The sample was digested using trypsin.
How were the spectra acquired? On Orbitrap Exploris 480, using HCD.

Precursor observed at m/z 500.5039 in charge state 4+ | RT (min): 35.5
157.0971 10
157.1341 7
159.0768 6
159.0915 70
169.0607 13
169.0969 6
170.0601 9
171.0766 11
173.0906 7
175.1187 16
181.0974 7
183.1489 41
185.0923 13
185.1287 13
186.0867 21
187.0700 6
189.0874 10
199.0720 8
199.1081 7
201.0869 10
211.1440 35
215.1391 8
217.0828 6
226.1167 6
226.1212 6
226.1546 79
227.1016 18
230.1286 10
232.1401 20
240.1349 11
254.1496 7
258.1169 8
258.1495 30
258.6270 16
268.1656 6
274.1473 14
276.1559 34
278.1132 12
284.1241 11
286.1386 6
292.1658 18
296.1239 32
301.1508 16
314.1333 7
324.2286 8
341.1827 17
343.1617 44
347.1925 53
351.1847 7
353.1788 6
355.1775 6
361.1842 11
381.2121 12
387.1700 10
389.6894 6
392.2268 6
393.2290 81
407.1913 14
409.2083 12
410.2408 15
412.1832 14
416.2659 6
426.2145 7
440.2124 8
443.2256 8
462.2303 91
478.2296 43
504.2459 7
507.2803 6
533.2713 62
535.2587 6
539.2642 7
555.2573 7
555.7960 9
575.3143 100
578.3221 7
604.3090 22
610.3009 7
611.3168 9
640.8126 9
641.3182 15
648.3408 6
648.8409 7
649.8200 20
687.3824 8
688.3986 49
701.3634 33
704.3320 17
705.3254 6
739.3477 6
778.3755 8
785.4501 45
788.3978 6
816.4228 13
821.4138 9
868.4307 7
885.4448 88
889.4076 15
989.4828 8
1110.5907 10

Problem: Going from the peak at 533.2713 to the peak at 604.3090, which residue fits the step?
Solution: The two peaks differ by 71.0377; this matches alanine (A), residue mass 71.0371.

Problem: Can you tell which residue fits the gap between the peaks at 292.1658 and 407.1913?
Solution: The separation is 115.0255, consistent with aspartate (D) at residue mass 115.0269.

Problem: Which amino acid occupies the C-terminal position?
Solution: K = lysine.

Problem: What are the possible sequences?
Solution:
- YKDAPEGQPKPSPAWAEK | 0.99

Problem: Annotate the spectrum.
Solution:
imm W: 159.0915
y2-H2O: 258.1495
y4-NH3²⁺: 258.6270
y2: 276.1559
DAP internal: 284.1241
b2: 292.1658
y3: 347.1925
y6²⁺: 351.1847
PAW internal: 355.1775
b3: 407.1913
PKPS internal: 410.2408
PEGQ internal: 412.1832
PAWA internal: 426.2145
y8²⁺: 443.2256
b4: 478.2296
y9²⁺: 507.2803
y4: 533.2713
PSPAW internal: 539.2642
PAWAE internal: 555.2573
y10²⁺: 555.7960
y5: 604.3090
PSPAWA internal: 610.3009
y11-NH3²⁺: 611.3168
b12-H2O²⁺: 640.8126
b12-NH3²⁺: 641.3182
y12²⁺: 648.3408
y12²⁺ 13C: 648.8409
b12²⁺: 649.8200
y6: 701.3634
b6: 704.3320
y7: 788.3978
y8-NH3: 868.4307
y8: 885.4448
b8: 889.4076
y10: 1110.5907
Probably co-isolated: ESPLITEGR/2 at m/z 501.27, with y1 175.1187, b2 217.0828, y2 232.1401, b3 314.1333, y3 361.1842, y4 462.2303, y5 575.3143, y6 688.3986, y7 785.4501